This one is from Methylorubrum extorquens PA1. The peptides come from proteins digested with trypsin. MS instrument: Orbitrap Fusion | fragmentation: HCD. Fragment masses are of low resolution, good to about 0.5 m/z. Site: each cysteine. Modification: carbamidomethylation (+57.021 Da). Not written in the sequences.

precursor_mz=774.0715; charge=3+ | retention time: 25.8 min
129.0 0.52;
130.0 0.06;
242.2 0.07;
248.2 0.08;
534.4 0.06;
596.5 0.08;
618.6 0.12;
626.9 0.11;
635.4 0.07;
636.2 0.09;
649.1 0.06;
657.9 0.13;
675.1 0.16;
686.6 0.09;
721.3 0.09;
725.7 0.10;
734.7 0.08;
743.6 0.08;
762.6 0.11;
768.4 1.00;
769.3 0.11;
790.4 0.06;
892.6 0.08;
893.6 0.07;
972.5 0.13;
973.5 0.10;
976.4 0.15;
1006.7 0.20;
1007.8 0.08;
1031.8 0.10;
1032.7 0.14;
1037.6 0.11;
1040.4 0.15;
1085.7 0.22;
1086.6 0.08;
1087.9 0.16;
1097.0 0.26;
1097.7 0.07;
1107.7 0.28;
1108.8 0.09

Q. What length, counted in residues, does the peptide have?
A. Length: 22 residues.

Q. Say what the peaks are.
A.
y1-H2O: 129.0
b2: 242.2
y2: 248.2
y5: 534.4
b17 3+ or b5-NH3: 596.5
y13 2+: 618.6
y6: 635.4
b11 2+: 657.9
y14 2+: 675.1
b12 2+: 686.6
b14 2+: 743.6
prec-H2O 3+: 768.4
y9: 892.6
b8: 972.5
b8 M+1: 973.5
y19 2+: 976.4
y11: 1006.7
y11 M+1: 1007.8
y20 2+: 1040.4
b9: 1085.7
b9 M+1: 1086.6
b21 2+ or y21-H2O 2+: 1087.9
y21 2+: 1097.0
y12: 1107.7
y12 M+1: 1108.8

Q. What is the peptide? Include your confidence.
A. KLQNEETELKTGGGTVTSAQTK
Confidence: 0.99

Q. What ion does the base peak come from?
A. mz=768.4; ion=prec-H2O 3+; description=the whole peptide after loss of water

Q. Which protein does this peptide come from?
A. RNA polymerase sigma factor RpoD (rpoD, A0A2N9AYB8), residues 275 to 296.

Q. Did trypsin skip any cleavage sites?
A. Uncut after K1 and K10; total 2.

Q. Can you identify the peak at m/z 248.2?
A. The peak at m/z 248.2 is the ion y2, which here means the last 2 residues (TK), charge 1+.